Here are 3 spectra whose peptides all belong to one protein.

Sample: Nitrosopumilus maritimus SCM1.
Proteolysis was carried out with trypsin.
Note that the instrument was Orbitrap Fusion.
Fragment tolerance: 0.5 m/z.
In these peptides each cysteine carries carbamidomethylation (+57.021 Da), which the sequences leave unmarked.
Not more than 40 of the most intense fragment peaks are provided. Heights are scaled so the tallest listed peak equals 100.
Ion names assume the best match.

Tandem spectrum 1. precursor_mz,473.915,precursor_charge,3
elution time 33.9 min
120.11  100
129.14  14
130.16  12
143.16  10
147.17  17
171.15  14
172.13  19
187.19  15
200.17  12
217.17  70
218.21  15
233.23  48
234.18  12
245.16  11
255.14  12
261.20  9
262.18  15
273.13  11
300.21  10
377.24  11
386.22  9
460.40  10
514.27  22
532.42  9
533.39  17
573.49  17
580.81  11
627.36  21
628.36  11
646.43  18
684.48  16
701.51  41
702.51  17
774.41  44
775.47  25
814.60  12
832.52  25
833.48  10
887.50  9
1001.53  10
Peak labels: 120.11 imm(F), 233.23 a2, 774.41 y6, 514.27 y4, 627.36 y5, 646.43 b6, 533.39 b5, 147.17 y1, 262.18 y2, 129.14 y1-H2O, 628.36 y5+i, 245.16 y2-NH3, 377.24 y3, 1001.53 y8, 300.21 b3-H2O, 887.50 y7, 261.20 b2
Likeliest peptide: FLGTNIFLHDDK, almost certain, 99%

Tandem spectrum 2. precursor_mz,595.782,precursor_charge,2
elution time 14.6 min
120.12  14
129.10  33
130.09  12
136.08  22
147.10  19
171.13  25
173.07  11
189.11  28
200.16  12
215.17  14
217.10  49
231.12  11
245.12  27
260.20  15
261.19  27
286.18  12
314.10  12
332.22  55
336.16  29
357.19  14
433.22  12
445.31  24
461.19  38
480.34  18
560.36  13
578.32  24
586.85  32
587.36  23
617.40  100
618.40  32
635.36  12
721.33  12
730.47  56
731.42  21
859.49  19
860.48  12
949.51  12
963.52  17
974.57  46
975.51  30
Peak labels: 617.40 y6, 730.47 y7, 332.22 y3, 217.10 b2, 974.57 y9, 461.19 b4, 129.10 y1-H2O, 586.85 parent-H2O^2, 618.40 y6+i, 975.51 y9+i, 189.11 a2, 261.19 y2, 445.31 y4, 731.42 y7+i, 859.49 y8, 147.10 y1, 560.36 y5, 314.10 b3-H2O, 860.48 y8+i, 433.22 a4
Likeliest peptide: TDDEIGDLANK, almost certain, 99%

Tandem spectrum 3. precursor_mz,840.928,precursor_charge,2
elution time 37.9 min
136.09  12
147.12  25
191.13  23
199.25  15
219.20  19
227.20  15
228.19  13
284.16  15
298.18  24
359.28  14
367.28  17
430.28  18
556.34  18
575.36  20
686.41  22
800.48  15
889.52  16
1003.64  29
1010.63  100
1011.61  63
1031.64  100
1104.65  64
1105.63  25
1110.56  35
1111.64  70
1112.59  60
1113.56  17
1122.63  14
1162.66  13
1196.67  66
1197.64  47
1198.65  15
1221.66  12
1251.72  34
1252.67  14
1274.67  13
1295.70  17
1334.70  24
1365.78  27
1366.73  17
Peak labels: 1104.65 y10, 1251.72 y11, 1003.64 y9, 1365.78 y12, 147.12 y1, 1105.63 y10+i, 298.18 b3-H2O, 575.36 y5, 430.28 b4, 1366.73 y12+i, 889.52 y8, 359.28 y3, 1252.67 y11+i
Likeliest peptide: DSINFTNSNLTDLVK, almost certain, 99%

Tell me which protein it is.
histidine kinase (Nmar_1076, A9A4J4).

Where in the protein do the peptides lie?
FLGTNIFLHDDK (232-243), TDDEIGDLANK (371-381), DSINFTNSNLTDLVK (387-401).

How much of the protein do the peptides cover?
They cover 6% of the protein, 38 of its 630 residues.